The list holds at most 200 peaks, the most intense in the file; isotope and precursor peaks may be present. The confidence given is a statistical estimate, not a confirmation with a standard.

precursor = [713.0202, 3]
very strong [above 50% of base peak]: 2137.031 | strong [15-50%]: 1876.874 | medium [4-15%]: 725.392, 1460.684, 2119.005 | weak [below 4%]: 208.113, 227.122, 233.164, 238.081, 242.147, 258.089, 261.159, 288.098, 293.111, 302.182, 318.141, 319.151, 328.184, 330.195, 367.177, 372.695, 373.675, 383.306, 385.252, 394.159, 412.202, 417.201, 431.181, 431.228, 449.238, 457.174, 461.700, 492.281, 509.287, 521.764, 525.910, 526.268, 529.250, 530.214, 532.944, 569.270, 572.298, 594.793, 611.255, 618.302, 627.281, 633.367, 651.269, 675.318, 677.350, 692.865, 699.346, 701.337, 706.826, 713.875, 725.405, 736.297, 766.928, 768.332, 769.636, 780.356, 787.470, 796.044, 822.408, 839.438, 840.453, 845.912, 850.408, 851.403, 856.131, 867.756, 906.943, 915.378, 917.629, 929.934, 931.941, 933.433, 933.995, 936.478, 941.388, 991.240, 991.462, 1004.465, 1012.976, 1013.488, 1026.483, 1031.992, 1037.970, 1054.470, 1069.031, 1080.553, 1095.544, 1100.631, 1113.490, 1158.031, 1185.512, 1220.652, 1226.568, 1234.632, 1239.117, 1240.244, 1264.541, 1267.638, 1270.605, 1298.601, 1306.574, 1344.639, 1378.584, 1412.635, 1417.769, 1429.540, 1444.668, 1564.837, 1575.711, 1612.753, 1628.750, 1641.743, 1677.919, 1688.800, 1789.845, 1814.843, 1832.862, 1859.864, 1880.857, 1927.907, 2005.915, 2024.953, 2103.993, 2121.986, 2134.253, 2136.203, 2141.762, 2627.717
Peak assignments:
233.164  a2
261.159  b2
385.252  y3
431.228  b4-H2O
449.238  b4
675.318  y17+++
677.350  b6
725.392  y6
822.408  y7-NH3
839.438  y7
929.934  y16-H2O++
941.388  b8
1026.483  a9
1054.470  b9
1185.512  b10
1270.605  a11
1298.601  b11
1412.635  b12
1460.684  y12
1575.711  y13
1688.800  y14
1789.845  y15
1859.864  y16-NH3
1876.874  y16
2005.915  y17-H2O
2137.031  prec
Possible peptides:
1. LFSTLDPELMLNPENLPR, carrying a potassium ion in place of a proton (+37.956 Da) at an undetermined site (90%)
Neutral mass: 2136.039 Da

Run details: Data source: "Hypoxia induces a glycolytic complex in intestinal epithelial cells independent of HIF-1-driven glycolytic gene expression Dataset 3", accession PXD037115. The material is from Homo sapiens. The study asks how hypoxia promotes glycolysis beyond HIF-1-driven transcription of glycolytic enzymes. Rate-limiting glycolytic enzymes were immunoprecipitated from Caco-2 intestinal epithelial cells kept in normoxia or hypoxia (1% O2), and their interactomes were analysed by mass spectrometry. Experimental condition: strain: Caco-2; material: cells. enzyme=trypsin. Recorded on Q Exactive. Where isotope peaks gave a fragment's charge, it was converted to its singly charged m/z.